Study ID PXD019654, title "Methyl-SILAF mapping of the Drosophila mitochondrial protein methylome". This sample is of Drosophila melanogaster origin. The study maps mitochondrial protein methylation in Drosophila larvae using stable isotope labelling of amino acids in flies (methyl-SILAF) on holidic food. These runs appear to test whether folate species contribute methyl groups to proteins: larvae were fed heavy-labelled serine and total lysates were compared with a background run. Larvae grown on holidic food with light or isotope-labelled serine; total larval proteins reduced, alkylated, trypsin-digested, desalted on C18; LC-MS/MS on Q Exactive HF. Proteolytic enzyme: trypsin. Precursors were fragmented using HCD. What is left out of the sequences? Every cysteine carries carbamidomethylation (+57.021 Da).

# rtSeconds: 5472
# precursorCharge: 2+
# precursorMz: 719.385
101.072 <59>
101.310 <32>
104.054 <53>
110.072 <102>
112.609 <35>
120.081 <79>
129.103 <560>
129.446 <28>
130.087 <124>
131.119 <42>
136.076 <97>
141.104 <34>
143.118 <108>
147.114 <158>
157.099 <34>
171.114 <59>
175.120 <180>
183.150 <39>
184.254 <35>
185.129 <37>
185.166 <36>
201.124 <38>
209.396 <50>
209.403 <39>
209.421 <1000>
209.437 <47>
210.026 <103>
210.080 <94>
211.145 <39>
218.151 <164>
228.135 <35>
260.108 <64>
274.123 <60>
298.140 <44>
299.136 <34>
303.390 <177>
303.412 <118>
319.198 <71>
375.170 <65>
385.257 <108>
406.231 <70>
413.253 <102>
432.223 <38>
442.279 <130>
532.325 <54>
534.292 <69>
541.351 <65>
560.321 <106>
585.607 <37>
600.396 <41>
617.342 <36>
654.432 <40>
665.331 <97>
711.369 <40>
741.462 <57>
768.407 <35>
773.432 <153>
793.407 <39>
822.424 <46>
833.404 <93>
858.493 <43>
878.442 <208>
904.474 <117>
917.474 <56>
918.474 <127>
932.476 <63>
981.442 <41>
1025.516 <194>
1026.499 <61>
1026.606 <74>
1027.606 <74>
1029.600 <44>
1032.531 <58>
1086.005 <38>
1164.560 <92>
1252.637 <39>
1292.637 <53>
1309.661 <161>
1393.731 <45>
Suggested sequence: KGGGLFGGVMQSTAK (almost certain)
PTMs: none; Explained intensity: 41%; Backbone bonds with an ion: 11 of 14; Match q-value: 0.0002; From protein: AFG3 like matrix AAA peptidase subunit 2, isoform A (Afg3l2, Q8T4G5); Residues: 302-316; Measured neutral mass: 1436.755 Da
What each peak is: y_1-18 = 129.103, y_9 = 878.442, y_10 = 1025.516, y_2 = 218.151, y_14 = 1309.661, y_1 = 147.114, b_9 = 773.432, y_1-17 = 130.087, b_10 = 904.474, a_5 = 385.257, b_6 = 560.321, b_5 = 413.253, y_6 = 665.331, F immonium = 120.081, y_3 = 319.198, y_4 = 406.231, y_5 = 534.292, Q immonium = 101.072, b_11 = 1032.531, a_6 = 532.325, y_14-17 = 1292.637, M immonium = 104.054, y_13 = 1252.637, y_2-17 = 201.124, b_7 = 617.342, GGL internal = 228.135